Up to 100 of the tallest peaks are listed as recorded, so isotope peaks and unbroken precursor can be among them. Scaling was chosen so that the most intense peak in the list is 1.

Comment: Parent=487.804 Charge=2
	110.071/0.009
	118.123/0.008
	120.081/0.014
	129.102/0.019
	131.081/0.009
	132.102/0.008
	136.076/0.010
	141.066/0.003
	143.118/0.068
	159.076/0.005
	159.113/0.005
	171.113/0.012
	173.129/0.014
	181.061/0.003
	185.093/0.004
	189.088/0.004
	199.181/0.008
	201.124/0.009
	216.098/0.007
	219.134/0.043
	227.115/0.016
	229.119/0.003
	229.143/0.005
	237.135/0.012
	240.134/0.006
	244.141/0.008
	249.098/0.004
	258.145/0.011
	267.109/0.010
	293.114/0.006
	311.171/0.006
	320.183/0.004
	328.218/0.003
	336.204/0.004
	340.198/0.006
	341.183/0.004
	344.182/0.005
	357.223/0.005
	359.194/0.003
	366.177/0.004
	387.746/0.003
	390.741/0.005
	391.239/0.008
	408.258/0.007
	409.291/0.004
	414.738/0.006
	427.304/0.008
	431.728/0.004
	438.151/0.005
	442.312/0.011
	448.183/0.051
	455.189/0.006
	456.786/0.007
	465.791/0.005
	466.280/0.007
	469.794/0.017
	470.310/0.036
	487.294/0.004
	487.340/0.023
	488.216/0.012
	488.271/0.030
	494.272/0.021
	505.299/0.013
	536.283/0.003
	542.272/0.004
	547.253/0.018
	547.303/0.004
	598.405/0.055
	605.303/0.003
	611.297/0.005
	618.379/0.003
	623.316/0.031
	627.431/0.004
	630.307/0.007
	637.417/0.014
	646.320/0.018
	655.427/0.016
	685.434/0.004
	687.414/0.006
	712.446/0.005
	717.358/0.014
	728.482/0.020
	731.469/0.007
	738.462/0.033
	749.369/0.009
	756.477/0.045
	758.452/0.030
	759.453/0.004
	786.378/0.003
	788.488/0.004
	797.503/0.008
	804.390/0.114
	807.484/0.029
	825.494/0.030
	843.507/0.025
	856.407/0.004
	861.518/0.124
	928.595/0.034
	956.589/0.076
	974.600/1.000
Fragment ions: 132.102 y1+ +L, 219.134 y2+ +S, 320.183 y3+ +T, 505.299 y5+ +KG, 618.379 y6+ +L, 731.469 y7+ +L, 244.141 b2+ +SR, 357.223 b3+ +L, 470.310 b4+ +L, 598.405 b5+ +K, 655.427 b6+ +G, 328.218 b6++, 756.477 b7+ +T, 843.507 b8+ +S, 201.124 y2-H2O+, 359.194 y4-H2O+, 227.115 b2-NH3+, 340.198 b3-NH3+, 637.417 b6-H2O+, 738.462 b7-H2O+, 825.494 b8-H2O+, 442.312 a4+, 627.431 a6+, 728.482 a7+, 974.600 prec+
Call: SRLLKGTSL
Estimated confidence: almost certain
Monoisotopic mass: 973.5920 Da
Bonds covered: 7 of 8
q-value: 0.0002
Taxon: Homo sapiens
Measured neutral mass: 973.593 Da
Further peaks fit a co-eluting peptide: AVSAVVHEY/2 at m/z 487.75, with 171.113 b2+, 258.145 b3+, 448.183 y3+, 547.253 y4+, 646.320 y5+, 717.358 y6+, 804.390 y7+

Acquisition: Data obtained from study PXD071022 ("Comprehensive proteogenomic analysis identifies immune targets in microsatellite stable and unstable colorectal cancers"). Source species: Homo sapiens. Sample conditions: material: primary tumor tissue (colon); clinical group: colorectal adenocarcinoma; extract: HLA class I peptides (W6/32 immunoprecipitation). There was no protease digestion in this experiment. Acquisition instrument: Orbitrap Ascend.